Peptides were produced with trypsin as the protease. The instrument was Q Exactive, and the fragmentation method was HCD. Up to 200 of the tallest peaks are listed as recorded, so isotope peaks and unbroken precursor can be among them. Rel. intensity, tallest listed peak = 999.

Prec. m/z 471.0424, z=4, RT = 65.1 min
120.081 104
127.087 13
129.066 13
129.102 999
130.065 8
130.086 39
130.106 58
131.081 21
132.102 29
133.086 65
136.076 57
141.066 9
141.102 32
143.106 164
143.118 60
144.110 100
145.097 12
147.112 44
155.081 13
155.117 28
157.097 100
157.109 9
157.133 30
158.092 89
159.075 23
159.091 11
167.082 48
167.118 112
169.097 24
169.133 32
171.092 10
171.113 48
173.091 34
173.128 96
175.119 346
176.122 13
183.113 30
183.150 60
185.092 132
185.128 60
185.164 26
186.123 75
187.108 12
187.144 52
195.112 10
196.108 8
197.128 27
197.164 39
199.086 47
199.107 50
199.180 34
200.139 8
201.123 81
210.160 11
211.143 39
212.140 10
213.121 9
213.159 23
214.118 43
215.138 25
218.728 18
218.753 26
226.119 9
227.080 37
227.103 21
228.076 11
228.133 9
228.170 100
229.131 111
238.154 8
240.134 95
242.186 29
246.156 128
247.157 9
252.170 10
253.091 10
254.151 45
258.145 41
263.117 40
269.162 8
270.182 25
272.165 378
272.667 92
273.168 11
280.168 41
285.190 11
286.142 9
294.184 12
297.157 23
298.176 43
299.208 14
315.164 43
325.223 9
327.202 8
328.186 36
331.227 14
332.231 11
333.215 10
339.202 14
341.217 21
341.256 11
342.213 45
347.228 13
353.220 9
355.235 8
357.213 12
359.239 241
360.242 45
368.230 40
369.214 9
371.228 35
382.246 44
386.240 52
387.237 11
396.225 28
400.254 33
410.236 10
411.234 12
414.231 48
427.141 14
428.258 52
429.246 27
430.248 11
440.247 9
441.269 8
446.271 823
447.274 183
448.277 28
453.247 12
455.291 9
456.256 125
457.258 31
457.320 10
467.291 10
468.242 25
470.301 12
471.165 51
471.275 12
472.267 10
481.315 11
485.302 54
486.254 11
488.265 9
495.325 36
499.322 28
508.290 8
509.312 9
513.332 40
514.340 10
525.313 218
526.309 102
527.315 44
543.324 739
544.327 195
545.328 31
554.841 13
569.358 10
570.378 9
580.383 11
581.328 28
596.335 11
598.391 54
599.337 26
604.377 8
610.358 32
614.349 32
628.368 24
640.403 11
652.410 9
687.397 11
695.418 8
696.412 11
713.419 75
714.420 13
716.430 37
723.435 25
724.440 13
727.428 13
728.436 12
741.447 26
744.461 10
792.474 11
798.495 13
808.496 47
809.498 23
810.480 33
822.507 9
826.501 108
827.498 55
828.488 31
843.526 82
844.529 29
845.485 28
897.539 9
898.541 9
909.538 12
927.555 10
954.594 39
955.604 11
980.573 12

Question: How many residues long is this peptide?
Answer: It has 18 residues.

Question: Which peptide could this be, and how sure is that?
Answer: VKGTVLDLKVATLPSIAR
Confidence: firm, 98%

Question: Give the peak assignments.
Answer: y4+ (446.271), y5+ (543.324), y5++ (272.165), y1+ (175.119), y3+ (359.239), y5-H2O+ (525.313), y5+ 13C (544.327), y4+ 13C (447.274), PS internal (185.092), y2+ (246.156), y2-NH3+ (229.131), b8+ (826.501), PS-CO internal (157.097), b2+ (228.170), TV-CO internal (173.128), GTV-H2O internal (240.134), y5++ 13C (272.667), y1-NH3+ (158.092), TV internal (201.123), b7+ (713.419), KG internal (186.123), IA internal (185.128), VA-CO internal (143.118), b8+ 13C (827.498), b6+ (598.391), b4+ (386.240), TL-CO internal (187.144), y4-H2O+ (428.258), VA internal (171.113), PS-H2O internal (167.082), b8-H2O+ (808.496), y3+ 13C (360.242), y3-NH3+ (342.213), LPS internal (298.176), GTV internal (258.145), b4-H2O+ (368.230), b9+ (954.594), b2-NH3+ (211.143), VLD internal (328.186), GTVL internal (371.228), AT internal (173.091), y8-H2O+ (810.480), KVAT internal (400.254), y5+ 13C2 (545.328), y8+ (828.488), IA-CO internal (157.133), TV-H2O internal (183.113), LK internal (242.186), y4+ 13C2 (448.277), y4-NH3+ (429.246), TL-H2O internal (197.128), VL-CO internal (185.164), TL internal (215.138), VL internal (213.159), GT internal (159.075), b8-H2O+ 13C (809.498), GT-CO internal (131.081), KVA internal (299.208), AT-H2O internal (155.081), y1+ 13C (176.122), b7+ 13C (714.420), AT-CO internal (145.097), b7++ (357.213), LKV internal (341.256), b3+ (285.190), b6-H2O+ (580.383), b9+ 13C (955.604), y5++ 13C2 (273.168), b2-H2O+ (210.160), y4-NH3+ 13C (430.248), y9+ (927.555), b5-H2O+ (467.291), y1-H2O+ (157.109), b4-NH3+ (369.214), GT-H2O internal (141.066), y2+ 13C (247.157), b12-H2O++ (604.377), VLDL internal (441.269)